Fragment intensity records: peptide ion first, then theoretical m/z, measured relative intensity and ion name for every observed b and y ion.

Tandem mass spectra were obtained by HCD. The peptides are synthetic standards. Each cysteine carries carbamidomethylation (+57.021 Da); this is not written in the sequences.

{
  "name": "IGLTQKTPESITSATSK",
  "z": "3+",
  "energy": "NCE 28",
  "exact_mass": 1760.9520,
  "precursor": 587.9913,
  "data": [[147.113, 73, "y1"], [171.113, 343, "b2"], [234.145, 81, "y2"], [284.197, 115, "b3"], [297.658, 39, "y6++"], [335.193, 63, "y3"], [354.200, 29, "y7++"], [371.727, 26, "b7++"], [385.245, 38, "b4"], [406.230, 84, "y4"], [484.774, 78, "b9++"], [493.262, 247, "y5"], [510.764, 357, "y10++"], [513.303, 33, "b5"], [528.290, 103, "b10++"], [561.288, 75, "y11++"], [584.832, 23, "b11++"], [594.309, 795, "y6"], [625.335, 142, "y12++"], [641.398, 32, "b6"], [689.365, 162, "y13++"], [707.393, 78, "y7"], [739.888, 544, "y14++"], [742.446, 178, "b7"], [794.425, 350, "y8"], [824.941, 999, "y16++"], [923.468, 72, "y9"], [968.541, 35, "b9"], [1020.521, 308, "y10"], [1055.573, 76, "b10"], [1121.568, 116, "y11"], [1249.663, 32, "y12"]]
}

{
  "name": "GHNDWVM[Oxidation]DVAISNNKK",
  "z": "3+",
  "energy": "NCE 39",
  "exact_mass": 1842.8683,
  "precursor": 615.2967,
  "data": [[147.113, 459, "y1"], [195.088, 699, "b2"], [275.208, 278, "y2"], [295.666, 40, "y5++"], [305.622, 105, "b5++"], [309.131, 201, "b3"], [352.208, 68, "y6++"], [355.156, 127, "b6++"], [387.727, 64, "y7++"], [389.251, 251, "y3"], [424.158, 574, "b4"], [428.674, 120, "b7++"], [437.261, 40, "y8++"], [486.187, 107, "b8++"], [503.294, 164, "y4"], [590.326, 999, "y5"], [610.237, 733, "b5"], [703.410, 599, "y6"], [709.305, 963, "b6"], [768.380, 50, "y13++"], [774.447, 975, "y7"], [856.341, 130, "b7"], [873.515, 113, "y8"], [971.368, 417, "b8"], [988.542, 181, "y9"], [1141.473, 48, "b10"]]
}

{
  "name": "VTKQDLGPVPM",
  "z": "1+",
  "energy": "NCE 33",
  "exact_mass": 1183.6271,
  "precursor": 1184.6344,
  "data": [[201.123, 105, "b2"], [247.111, 999, "y2"], [457.277, 295, "b4"], [572.304, 519, "b5"], [685.388, 328, "b6"], [742.409, 179, "b7"], [839.462, 187, "b8"], [938.531, 400, "b9"]]
}

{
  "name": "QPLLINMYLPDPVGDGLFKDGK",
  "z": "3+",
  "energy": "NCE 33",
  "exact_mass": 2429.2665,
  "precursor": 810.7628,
  "data": [[147.113, 167, "y1"], [204.134, 233, "y2"], [226.119, 426, "b2"], [319.161, 215, "y3"], [339.203, 448, "b3"], [452.287, 456, "b4"], [565.371, 164, "b5"], [566.803, 894, "y11++"], [594.325, 240, "y5"], [624.317, 106, "y12++"], [672.843, 528, "y13++"], [729.385, 249, "y14++"], [764.430, 312, "y7"], [810.917, 618, "y15++"], [876.437, 129, "y16++"], [879.457, 120, "y8"], [933.459, 149, "y17++"], [936.479, 781, "y9"], [973.518, 135, "b8"], [1035.547, 124, "y10"], [1046.543, 172, "y19++"], [1132.600, 999, "y11"], [1344.679, 930, "y13"]]
}

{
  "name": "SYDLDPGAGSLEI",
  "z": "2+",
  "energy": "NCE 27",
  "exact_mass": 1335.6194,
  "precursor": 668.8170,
  "data": [[132.102, 283, "y1"], [251.103, 574, "b2"], [366.130, 501, "b3"], [479.214, 74, "b4"], [594.241, 140, "b5"], [743.393, 999, "y8"], [819.352, 143, "b8"], [858.420, 111, "y9"], [963.405, 125, "b10"], [1205.532, 145, "b12"]]
}

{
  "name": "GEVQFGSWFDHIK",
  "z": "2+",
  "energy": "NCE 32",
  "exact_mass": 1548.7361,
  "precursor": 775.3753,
  "data": [[147.113, 142, "y1"], [187.071, 952, "b2"], [260.197, 137, "y2"], [286.140, 496, "b3"], [397.256, 516, "y3"], [414.198, 139, "b4"], [423.219, 16, "y6++"], [466.735, 21, "y7++"], [495.246, 46, "y8++"], [512.283, 281, "y4"], [561.267, 78, "b5"], [568.780, 52, "y9++"], [618.288, 12, "b6"], [632.809, 36, "y10++"], [659.351, 318, "y5"], [682.343, 44, "y11++"], [705.320, 16, "b7"], [845.430, 242, "y6"], [932.462, 211, "y7"], [989.484, 999, "y8"], [1136.552, 961, "y9"], [1264.611, 126, "y10"], [1290.554, 22, "b11"], [1363.679, 46, "y11"], [1403.638, 15, "b12"]]
}

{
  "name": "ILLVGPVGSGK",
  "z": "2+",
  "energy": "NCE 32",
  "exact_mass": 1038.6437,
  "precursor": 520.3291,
  "data": [[147.113, 25, "y1"], [204.134, 19, "y2"], [227.175, 894, "b2"], [291.166, 42, "y3"], [340.259, 251, "b3"], [348.188, 177, "y4"], [407.245, 18, "y9++"], [463.787, 14, "y10++"], [544.309, 196, "y6"], [601.330, 999, "y7"], [700.399, 664, "y8"], [813.483, 828, "y9"], [926.567, 127, "y10"]]
}

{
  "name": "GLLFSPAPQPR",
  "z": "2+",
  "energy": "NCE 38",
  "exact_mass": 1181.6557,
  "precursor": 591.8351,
  "data": [[171.113, 188, "b2"], [175.119, 28, "y1"], [272.172, 82, "y2"], [284.197, 210, "b3"], [284.664, 4, "y5++"], [333.190, 71, "y6++"], [376.706, 19, "y7++"], [431.265, 5, "b4"], [497.283, 245, "y4"], [518.297, 4, "b5"], [568.320, 87, "y5"], [665.373, 999, "y6"], [752.405, 648, "y7"], [899.473, 458, "y8"], [1012.557, 63, "y9"]]
}